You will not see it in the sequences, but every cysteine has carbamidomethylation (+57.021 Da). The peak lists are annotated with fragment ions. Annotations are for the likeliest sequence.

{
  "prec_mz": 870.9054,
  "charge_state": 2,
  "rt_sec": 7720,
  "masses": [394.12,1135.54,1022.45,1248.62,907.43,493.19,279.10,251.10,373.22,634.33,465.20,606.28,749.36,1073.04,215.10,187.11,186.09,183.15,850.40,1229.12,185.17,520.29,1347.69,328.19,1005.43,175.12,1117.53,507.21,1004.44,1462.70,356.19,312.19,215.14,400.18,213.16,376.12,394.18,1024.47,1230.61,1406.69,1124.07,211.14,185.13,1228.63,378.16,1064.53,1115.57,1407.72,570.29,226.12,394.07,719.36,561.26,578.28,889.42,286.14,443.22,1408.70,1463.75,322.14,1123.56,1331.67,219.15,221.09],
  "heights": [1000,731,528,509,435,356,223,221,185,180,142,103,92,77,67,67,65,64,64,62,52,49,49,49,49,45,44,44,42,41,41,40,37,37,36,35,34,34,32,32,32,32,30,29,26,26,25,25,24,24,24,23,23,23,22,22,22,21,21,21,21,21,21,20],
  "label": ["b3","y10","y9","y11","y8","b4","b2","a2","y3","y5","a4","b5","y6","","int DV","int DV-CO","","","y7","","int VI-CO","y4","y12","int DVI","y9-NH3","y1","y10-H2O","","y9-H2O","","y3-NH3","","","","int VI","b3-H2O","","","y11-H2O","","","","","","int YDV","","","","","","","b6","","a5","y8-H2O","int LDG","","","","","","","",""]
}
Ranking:
1) DYDVILDGTDNFPTR | high, 99%
Molecular formula: C76H113N19O28
Intensity explained: 84%
Bond coverage: 12 of 14
Source protein: Molybdopterin-synthase adenylyltransferase (moeB, O67348)
Position in protein: 121-135
Measured neutral mass: 1739.796 Da
Order taken from the database: D1-Y2, P13-T14

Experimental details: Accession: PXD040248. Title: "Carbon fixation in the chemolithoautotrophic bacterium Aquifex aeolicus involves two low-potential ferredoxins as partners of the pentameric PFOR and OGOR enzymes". Taxon: Aquifex aeolicus. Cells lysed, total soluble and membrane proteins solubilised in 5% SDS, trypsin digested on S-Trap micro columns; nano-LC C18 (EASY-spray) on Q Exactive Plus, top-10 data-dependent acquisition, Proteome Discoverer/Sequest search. Sample conditions: strain: VF5; material: cells; medium: SME mineral medium with H2/CO2 and thiosulfate; time: late exponential phase; extract: soluble fraction. The peptides result from digestion with trypsin. How were the ions fragmented? By HCD.